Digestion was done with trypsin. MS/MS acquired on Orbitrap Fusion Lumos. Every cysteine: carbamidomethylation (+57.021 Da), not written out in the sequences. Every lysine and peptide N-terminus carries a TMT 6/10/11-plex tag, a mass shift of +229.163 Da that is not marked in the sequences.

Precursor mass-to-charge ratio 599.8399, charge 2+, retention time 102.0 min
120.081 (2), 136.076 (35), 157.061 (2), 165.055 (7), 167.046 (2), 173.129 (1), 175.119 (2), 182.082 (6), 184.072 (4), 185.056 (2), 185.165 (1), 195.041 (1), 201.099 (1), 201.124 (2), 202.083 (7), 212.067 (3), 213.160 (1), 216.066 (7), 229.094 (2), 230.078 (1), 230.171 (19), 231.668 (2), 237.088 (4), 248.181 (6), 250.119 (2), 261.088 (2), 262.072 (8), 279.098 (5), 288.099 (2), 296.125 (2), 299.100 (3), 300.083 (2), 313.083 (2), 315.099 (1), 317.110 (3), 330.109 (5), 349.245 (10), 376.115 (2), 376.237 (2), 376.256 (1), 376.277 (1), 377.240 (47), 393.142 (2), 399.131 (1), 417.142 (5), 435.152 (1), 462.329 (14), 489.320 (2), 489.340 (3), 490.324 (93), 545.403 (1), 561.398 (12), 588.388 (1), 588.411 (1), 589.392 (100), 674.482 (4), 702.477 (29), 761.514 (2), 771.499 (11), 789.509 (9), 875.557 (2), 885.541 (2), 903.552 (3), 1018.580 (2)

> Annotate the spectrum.
120.08 immonium F
136.08 immonium Y
173.13 internal LS-CO
182.08 y1
184.07 internal SN-H2O
185.17 internal IV-CO
201.10 internal NN-CO
201.12 internal LS
202.08 internal SN
213.16 internal IV
229.09 internal NN
230.17 intact tag
279.10 y2-NH3
296.13 y2
349.25 a1
377.24 b1
393.14 y3-NH3
462.33 a2
490.32 b2
561.40 a3
589.39 b3
674.48 a4
702.48 b4
761.51 a5
771.50 b5-H2O
789.51 b5
875.56 a6
885.54 b6-H2O
903.55 b6

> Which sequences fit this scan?
FIVLSNNY
How sure: secure

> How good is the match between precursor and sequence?
That is an error of +4.7 ppm, since the calculated m/z is 599.8371.

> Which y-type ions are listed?
y1 and y2.